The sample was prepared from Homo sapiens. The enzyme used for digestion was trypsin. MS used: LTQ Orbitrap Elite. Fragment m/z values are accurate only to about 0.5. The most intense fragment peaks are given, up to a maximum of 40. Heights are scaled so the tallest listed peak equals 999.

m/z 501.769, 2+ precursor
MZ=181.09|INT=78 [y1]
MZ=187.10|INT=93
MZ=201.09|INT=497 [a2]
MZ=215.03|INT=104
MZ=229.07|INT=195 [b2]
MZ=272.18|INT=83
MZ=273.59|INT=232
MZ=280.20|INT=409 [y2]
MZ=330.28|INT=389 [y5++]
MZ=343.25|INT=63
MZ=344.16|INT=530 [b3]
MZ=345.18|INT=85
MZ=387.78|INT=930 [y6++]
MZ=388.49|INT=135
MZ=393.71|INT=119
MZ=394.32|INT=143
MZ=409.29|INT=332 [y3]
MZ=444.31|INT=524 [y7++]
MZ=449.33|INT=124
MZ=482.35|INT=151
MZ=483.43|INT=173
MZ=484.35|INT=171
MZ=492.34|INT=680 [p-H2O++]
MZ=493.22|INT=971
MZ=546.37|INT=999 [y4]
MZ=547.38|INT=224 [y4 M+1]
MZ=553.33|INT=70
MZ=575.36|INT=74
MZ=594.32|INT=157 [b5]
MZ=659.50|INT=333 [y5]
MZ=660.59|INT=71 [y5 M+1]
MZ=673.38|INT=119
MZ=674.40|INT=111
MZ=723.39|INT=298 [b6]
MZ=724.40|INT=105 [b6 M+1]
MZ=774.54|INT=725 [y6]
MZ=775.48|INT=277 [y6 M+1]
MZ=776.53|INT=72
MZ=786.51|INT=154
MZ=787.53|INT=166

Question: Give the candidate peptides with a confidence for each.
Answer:
1) DIDIHEVR(+6): near certain, 99%

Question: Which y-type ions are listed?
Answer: y1, y2, y3, y4, y5, y6 and y7.

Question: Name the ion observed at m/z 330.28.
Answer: The ion y5++ gives the peak at m/z 330.28; it corresponds to the last 5 residues (IHEVR), charge 2+.

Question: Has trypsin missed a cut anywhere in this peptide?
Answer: Count: 0.

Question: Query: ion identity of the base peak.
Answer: m/z 546.37 is identified as y4, representing the last 4 residues (HEVR), charge 1+.